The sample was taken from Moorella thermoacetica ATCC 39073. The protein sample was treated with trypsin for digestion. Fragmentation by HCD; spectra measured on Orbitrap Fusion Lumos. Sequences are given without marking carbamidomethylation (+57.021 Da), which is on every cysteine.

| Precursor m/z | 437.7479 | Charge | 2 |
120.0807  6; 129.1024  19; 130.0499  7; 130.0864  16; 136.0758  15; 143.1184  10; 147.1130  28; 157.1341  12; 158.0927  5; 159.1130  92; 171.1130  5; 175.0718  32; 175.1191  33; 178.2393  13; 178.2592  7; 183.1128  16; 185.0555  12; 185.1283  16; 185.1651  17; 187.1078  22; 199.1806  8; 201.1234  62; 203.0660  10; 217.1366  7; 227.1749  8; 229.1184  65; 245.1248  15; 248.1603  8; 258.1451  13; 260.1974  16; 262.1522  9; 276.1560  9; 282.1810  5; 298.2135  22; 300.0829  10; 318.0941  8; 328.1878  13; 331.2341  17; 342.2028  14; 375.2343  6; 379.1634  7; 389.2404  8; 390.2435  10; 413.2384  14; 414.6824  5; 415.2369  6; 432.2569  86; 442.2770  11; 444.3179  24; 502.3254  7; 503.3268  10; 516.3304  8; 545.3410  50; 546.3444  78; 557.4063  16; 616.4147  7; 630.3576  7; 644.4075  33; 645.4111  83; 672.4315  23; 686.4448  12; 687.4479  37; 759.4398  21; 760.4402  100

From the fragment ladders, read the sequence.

For precursor m/z 437.7479 and charge 2+: neutral mass 873.481 Da.

The y series is read from the C-terminus and starts from water plus a proton (19.018):
y1 147.1130: +128.0952 = K
y2 260.1974: +113.0844 = L/I
y3 331.2341: +71.0367 = A
y4 444.3179: +113.0838 = L/I
y5 557.4063: +113.0884 = L/I
y6 672.4315: +115.0252 = D
Gap from the last y ion to MH+: 202.06 = possibly D + S

b ions: N-terminus first, starting mass one proton (1.007):
b2 203.0660: +202.0587 = possibly A + M, or D + S
b3 318.0941: +115.0281 = D

Combined: [202.0587 Da]DLLALK. These steps give only the mass of each gap. L stands for leucine or isoleucine, which have the same mass.

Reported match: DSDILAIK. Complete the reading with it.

The gap of 202.0587 is DS, calculated 202.059.
Total: 873.481 Da calculated, 873.481 Da from the precursor.

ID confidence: 0.99
Peak identities: a2 at 175.0718 | y1 at 147.1130 | y4 at 444.3179 | y6 at 672.4315 | y1-H2O at 129.1024 | y3 at 331.2341 | y2 at 260.1974 | y1-NH3 at 130.0864 | y5 at 557.4063 | b2-H2O at 185.0555 | b3-H2O at 300.0829 | b2 at 203.0660 | b3 at 318.0941
Looks chimeric with: IDVIGISR/2 at m/z 436.76, with y1 at 175.1191 | b2 at 229.1184 | y2 at 262.1522 | b3 at 328.1878 | y3 at 375.2343 | y4 at 432.2569 | y5 at 545.3410 | y6 at 644.4075 | y7 at 759.4398